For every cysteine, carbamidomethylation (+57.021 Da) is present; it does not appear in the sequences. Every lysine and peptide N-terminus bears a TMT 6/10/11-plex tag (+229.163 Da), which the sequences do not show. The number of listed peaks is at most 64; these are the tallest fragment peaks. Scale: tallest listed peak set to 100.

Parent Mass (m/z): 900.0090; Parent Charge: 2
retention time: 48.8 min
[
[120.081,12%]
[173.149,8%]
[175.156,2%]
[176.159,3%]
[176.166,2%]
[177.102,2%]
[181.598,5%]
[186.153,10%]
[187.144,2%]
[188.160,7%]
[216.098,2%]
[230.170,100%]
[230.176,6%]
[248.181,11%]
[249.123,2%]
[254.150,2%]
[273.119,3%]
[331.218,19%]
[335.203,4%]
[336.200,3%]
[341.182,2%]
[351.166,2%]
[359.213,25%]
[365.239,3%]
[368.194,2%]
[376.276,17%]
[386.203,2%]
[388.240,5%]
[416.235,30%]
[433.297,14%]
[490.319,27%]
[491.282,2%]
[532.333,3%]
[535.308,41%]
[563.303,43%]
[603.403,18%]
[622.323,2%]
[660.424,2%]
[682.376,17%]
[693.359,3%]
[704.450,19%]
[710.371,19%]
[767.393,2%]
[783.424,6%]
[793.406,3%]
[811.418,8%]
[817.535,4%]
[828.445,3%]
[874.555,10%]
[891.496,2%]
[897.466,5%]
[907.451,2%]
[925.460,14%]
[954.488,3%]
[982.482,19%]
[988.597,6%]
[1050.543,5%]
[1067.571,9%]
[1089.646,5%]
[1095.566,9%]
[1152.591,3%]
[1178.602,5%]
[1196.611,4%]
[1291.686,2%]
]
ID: EGFFTNGLTLGGK
Assignment confidence: very strong
Modifications: only the fixed ones
Molecular formula: C77[13C]8H133N17[15N]2O23
Share of listed intensity explained: 84%
Bonds covered: 12 of 12
Protein: Profilin-2 (Pfn2, Q9EPC6)
Species: Rattus norvegicus
Neutral mass: 1798.003 Da
Peak assignments: 120.081: imm. F, 216.098: int. TN, 230.170: tag ion, 249.123: int. FT, 273.119: int. TNG, 331.218: a1, 359.213: b1, 376.276: y1, 386.203: int. TNGL, 388.240: a2, 416.235: b2, 433.297: y2, 490.319: y3, 535.308: a3, 563.303: b3, 603.403: y4, 682.376: a4, 704.450: y5, 710.371: b4, 783.424: a5, 793.406: b5-H2O, 811.418: b5, 817.535: y6, 874.555: y7, 891.496: precursor-NH3 2+, 897.466: a6, 907.451: b6-H2O, 925.460: b6, 954.488: a7, 982.482: b7, 988.597: y8, 1067.571: a8, 1089.646: y9, 1095.566: b8, 1178.602: b9-H2O, 1196.611: b9, 1291.686: b10-H2O

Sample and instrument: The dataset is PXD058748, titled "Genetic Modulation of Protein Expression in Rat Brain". Species: Rattus norvegicus. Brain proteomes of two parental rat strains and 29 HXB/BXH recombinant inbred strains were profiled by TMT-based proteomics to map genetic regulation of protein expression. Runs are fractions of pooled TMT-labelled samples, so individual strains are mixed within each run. The sample: material: whole brain. Enzyme used for proteolysis: trypsin. For these measurements the instrument was Orbitrap Fusion and fragmentation was done by HCD.